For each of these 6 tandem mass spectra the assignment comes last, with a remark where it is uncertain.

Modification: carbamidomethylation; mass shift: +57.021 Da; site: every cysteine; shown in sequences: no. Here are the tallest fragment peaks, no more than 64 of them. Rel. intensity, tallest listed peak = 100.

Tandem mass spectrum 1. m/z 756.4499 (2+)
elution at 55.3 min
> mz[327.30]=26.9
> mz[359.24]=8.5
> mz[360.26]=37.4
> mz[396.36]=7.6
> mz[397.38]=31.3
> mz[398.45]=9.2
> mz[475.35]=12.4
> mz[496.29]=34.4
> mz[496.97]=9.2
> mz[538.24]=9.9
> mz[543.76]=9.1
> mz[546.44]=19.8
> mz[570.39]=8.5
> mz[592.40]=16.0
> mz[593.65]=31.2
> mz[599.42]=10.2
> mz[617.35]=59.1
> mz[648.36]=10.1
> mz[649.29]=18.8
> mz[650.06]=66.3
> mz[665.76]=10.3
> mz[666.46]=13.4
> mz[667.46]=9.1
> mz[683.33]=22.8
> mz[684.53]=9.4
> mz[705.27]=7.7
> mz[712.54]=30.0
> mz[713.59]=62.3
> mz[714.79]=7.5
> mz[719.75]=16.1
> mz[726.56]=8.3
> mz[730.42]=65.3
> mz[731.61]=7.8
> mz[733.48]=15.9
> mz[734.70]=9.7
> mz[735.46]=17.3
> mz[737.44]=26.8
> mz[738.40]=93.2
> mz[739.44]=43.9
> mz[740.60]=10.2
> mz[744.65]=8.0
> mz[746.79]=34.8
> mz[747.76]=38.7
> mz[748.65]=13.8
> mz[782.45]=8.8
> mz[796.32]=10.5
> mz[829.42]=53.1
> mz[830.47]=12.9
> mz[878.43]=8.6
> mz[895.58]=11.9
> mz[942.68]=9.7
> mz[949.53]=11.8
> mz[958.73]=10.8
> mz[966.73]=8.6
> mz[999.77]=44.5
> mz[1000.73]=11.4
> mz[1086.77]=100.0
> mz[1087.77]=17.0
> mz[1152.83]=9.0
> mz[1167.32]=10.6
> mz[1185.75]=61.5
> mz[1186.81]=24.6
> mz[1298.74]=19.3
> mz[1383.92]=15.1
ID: NVIVSGIVLAADGRK
Conf.: 99%
Not ruled out: nothing close
Protein match: Isoleucine--tRNA ligase, cytoplasmic (ILS1, P09436) | Residues whose order the peaks leave open: N1-V2, G13-K15
Annotation: 327.30: b3, 360.26: y3, 475.35: y4, 496.29: b5-NH3, 543.76: y11++, 546.44: y5, 570.39: b6, 593.65: y12++, 599.42: y6-H2O, 617.35: y6, 650.06: y13++, 666.46: b7-NH3, 683.33: b7, 684.53: b7 13C, 730.42: y7, 731.61: y7 13C, 747.76: parent-H2O++, 782.45: b8, 829.42: y8, 830.47: y8 13C, 878.43: b9-NH3, 895.58: b9, 942.68: y9, 949.53: b10-NH3, 966.73: b10, 999.77: y10, 1000.73: y10 13C, 1086.77: y11, 1087.77: y11 13C, 1152.83: b12, 1185.75: y12, 1186.81: y12 13C, 1298.74: y13

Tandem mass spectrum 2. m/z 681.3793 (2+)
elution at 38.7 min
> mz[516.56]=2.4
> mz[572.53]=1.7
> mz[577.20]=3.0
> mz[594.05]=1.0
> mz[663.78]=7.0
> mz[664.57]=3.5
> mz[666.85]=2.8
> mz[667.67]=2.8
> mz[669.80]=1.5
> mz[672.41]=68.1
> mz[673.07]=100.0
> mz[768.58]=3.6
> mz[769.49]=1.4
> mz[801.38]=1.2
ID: QNDHVGIILAGPK
Conf.: 60%
Not ruled out: something unlisted, 40%
Annotation: 577.20: b5-NH3, 672.41: parent-H2O++, 768.58: y8, 769.49: y8 13C

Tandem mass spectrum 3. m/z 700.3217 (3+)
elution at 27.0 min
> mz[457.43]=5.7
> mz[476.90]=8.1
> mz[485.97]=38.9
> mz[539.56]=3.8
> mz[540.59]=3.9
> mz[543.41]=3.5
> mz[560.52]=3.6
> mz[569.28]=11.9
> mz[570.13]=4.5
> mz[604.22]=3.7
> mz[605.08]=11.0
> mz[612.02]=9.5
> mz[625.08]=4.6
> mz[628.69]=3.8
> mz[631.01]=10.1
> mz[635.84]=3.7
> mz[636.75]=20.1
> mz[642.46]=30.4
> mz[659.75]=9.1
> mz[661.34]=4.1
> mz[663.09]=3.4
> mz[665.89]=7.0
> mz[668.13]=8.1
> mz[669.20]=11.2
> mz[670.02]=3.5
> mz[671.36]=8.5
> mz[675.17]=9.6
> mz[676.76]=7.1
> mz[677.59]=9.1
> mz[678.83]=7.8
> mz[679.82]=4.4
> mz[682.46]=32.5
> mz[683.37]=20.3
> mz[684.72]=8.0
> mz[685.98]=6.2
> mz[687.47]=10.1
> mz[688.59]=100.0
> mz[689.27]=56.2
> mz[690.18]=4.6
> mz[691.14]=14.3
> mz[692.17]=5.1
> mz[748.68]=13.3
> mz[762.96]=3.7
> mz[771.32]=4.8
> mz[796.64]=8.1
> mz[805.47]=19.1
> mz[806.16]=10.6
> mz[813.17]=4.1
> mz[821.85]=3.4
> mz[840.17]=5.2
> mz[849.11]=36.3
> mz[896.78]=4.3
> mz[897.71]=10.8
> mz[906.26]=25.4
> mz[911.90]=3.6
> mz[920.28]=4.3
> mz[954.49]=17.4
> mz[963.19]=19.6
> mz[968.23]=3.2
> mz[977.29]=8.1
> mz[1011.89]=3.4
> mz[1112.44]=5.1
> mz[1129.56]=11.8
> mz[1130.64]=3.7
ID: SSNNSNSSVHDFGAHTPVNK
Conf.: 99%
Not ruled out: nothing close
Protein match: Serine/threonine-protein kinase RIM15 (RIM15, P43565) | Residues whose order the peaks leave open: S5-N6, F12-H15, P17-N19
Annotation: 457.43: y4, 485.97: y9++, 543.41: y10++, 604.22: b6, 612.02: y11++, 642.46: y18+++, 661.34: y12++, 691.14: b7, 692.17: b7 13C, 748.68: y14++, 771.32: b15++, 805.47: y15++ or y8-H2O, 821.85: b16++, 849.11: y16++, 906.26: y17++, 963.19: y18++, 977.29: b19++, 1129.56: b11, 1130.64: b11 13C

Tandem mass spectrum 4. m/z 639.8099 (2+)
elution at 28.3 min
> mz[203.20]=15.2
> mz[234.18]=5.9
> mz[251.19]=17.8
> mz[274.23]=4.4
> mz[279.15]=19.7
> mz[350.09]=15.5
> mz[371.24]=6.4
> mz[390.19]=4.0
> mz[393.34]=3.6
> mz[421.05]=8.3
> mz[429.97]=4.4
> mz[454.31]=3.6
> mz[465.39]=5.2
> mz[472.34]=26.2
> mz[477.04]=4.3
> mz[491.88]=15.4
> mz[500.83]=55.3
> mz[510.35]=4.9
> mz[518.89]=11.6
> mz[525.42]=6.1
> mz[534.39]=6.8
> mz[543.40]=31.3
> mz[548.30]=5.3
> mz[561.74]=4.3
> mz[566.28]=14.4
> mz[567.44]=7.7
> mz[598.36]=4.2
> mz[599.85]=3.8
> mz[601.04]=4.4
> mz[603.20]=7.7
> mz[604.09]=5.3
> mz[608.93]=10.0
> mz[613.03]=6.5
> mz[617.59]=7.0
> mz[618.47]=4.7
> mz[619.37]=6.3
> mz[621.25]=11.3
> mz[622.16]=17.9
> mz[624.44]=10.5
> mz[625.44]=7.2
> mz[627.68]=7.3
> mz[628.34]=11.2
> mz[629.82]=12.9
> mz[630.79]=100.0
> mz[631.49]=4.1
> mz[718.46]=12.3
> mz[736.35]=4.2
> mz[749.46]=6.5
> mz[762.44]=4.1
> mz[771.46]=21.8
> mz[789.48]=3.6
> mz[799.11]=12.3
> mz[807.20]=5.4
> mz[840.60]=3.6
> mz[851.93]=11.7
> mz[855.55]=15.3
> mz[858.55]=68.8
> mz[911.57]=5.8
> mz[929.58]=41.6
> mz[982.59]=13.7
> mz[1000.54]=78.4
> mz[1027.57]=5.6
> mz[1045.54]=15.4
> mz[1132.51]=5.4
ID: FMAASEVATHSK
Conf.: 99%
Not ruled out: nothing close
Protein match: Pre-mRNA-splicing factor 8 (PRP8, P33334) | Residues whose order the peaks leave open: E6-V7
Annotation: 234.18: y2, 251.19: a2, 279.15: b2, 350.09: b3, 371.24: y3, 393.34: a4, 421.05: y8-H2O++ or b4, 429.97: y8++, 454.31: y4-H2O, 465.39: y9++, 472.34: y4, 491.88: y10-H2O++, 500.83: y10++, 525.42: y5-H2O, 543.40: y5, 566.28: y11++, 619.37: b6-H2O, 624.44: y6-H2O, 630.79: parent-H2O++, 718.46: b7-H2O, 736.35: b7, 771.46: y7, 789.48: b8-H2O, 858.55: y8, 911.57: y9-H2O, 929.58: y9, 982.59: y10-H2O, 1000.54: y10, 1027.57: b10-H2O, 1045.54: b10, 1132.51: b11

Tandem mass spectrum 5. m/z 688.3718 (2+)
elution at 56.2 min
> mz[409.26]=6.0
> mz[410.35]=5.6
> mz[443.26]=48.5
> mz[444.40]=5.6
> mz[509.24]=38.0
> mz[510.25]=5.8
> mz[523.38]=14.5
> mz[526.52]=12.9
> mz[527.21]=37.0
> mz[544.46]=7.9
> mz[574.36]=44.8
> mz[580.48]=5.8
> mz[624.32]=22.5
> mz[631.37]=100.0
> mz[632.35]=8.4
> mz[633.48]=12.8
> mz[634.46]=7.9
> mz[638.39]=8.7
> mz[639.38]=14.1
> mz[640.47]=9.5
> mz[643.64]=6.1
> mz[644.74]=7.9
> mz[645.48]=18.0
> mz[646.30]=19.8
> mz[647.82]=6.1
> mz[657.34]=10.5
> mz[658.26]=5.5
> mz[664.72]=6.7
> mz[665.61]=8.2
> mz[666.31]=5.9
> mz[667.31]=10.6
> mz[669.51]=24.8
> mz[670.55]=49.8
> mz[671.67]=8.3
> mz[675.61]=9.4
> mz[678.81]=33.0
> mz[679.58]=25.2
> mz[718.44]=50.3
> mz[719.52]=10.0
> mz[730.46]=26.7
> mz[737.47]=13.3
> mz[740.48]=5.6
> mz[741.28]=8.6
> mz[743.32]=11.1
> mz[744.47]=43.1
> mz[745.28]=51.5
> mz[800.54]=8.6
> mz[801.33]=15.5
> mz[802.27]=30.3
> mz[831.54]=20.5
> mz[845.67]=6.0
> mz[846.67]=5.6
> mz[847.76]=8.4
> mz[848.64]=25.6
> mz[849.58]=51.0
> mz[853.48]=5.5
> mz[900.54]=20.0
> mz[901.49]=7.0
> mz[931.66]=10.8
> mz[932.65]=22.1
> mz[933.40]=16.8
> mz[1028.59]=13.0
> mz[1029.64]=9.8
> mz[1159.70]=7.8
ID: SKNDYHGKVLSK
Conf.: 35%
Not ruled out: something unlisted, 65%
Annotation: 574.36: y5, 631.37: y6, 632.35: y6 13C, 644.74: y11++, 745.28: b6, 802.27: b7, 931.66: y8, 1028.59: y9-H2O, 1029.64: y9-H2O 13C

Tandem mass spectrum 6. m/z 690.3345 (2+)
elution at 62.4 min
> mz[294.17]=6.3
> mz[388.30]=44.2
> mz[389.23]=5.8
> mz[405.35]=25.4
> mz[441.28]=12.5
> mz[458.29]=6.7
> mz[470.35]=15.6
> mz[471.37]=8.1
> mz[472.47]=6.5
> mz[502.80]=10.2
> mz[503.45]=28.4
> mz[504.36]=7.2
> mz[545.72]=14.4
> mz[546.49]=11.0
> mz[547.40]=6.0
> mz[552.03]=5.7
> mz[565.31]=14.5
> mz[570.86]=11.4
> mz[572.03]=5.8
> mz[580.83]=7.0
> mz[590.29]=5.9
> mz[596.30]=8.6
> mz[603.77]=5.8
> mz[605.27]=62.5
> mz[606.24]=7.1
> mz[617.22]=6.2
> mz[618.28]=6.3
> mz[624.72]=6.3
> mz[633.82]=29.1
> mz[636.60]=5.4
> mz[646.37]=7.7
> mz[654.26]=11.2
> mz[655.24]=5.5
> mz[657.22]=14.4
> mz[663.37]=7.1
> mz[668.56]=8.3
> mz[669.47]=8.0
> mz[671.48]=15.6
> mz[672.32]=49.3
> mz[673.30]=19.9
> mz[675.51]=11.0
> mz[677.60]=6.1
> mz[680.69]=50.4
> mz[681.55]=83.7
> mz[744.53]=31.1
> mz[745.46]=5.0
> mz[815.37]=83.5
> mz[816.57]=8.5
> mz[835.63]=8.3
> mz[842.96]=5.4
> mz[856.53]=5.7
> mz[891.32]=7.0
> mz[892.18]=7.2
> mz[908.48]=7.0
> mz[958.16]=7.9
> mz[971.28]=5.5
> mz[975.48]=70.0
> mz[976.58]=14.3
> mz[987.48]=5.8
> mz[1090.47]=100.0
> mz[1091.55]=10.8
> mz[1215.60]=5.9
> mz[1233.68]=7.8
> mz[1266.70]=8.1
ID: no reliable match

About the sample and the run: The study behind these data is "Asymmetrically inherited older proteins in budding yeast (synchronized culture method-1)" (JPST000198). This one is from Saccharomyces cerevisiae. Proteolytic enzyme: trypsin. Run on LTQ Orbitrap. The fragment scans are low resolution (about ±0.5 m/z).